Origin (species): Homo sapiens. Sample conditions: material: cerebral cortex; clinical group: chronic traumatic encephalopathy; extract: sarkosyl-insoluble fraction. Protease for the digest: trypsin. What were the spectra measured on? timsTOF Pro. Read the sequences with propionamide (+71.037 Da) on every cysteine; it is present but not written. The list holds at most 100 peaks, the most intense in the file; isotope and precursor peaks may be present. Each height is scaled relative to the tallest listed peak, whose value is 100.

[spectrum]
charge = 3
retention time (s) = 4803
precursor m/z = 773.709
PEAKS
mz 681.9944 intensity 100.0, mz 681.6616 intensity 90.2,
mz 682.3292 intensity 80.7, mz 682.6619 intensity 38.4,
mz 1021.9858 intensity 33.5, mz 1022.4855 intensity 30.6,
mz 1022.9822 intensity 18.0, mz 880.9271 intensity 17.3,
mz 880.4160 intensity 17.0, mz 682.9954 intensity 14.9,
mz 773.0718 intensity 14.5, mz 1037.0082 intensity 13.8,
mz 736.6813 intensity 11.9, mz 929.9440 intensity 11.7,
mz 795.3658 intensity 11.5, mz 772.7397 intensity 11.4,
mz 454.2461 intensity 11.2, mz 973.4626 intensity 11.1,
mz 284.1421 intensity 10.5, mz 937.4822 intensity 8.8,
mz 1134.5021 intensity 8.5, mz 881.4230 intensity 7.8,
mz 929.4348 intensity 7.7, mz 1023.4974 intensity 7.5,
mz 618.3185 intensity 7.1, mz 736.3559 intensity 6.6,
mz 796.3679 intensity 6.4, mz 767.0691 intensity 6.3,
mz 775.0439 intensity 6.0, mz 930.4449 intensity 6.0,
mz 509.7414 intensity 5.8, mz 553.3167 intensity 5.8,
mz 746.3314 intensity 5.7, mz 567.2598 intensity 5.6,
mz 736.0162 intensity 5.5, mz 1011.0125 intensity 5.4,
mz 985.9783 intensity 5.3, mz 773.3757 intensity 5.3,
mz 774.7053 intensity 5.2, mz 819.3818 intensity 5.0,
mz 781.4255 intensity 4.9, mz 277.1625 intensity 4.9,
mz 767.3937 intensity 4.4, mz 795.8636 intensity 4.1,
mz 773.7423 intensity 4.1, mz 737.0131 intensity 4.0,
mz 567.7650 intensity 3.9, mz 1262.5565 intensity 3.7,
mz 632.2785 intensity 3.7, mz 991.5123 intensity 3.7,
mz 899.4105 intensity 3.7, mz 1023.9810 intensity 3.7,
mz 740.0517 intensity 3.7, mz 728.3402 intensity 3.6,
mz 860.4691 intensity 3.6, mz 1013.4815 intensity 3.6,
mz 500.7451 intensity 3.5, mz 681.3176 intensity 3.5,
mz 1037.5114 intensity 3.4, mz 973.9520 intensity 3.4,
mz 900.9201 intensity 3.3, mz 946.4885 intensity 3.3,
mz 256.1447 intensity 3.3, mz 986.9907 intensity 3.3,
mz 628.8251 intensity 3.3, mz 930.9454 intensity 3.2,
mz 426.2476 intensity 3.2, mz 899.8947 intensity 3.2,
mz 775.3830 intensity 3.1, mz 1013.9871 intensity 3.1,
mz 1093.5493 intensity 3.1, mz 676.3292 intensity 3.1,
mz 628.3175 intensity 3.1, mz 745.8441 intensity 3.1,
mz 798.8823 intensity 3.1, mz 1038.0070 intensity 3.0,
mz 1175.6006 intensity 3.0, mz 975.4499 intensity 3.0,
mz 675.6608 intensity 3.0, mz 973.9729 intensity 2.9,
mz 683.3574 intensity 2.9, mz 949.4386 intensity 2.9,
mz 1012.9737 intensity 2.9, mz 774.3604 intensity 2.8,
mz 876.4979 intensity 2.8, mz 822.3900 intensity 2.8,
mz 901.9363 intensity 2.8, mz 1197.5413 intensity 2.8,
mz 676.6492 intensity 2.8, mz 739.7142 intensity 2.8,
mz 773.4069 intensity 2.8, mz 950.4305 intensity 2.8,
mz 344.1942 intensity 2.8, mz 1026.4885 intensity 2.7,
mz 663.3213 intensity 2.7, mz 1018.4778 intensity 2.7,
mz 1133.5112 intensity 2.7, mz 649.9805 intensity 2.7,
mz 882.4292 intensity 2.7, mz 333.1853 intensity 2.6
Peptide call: LYPWGIVEVEN[Deamidated]QAHCDFVK, firm
Molecular formula: C107H155N25O31S
Calculated mass: 2318.1042 Da
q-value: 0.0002
From protein: Septin-5 (SEPTIN5, Q99719)
Species: Homo sapiens
Annotation:
681.9944  y17+++ iso1
681.6616  y17+++
682.3292  y17+++ iso2
682.6619  y17+++ iso3
1021.9858  y17++
1022.4855  y17++ iso1
1022.9822  y17++ iso2
880.4160  y15++
795.3658  y13++
454.2461  internal PWGI
973.4626  y16++
736.3559  y18+++ iso1
796.3679  y13++ iso2
509.7414  y8++
553.3167  internal PWGIV
567.2598  y9++
736.0162  y18+++
819.3818  y6
795.8636  y13++ iso1
567.7650  y9++ iso1
1262.5565  y10
1013.4815  y17-H2O++ iso1
500.7451  y8-H2O++
681.3176  y11++
1013.9871  y17-H2O++ iso2
745.8441  y12++
973.9729  y16++ iso1
1012.9737  y17-H2O++
1018.4778  y8
1133.5112  y9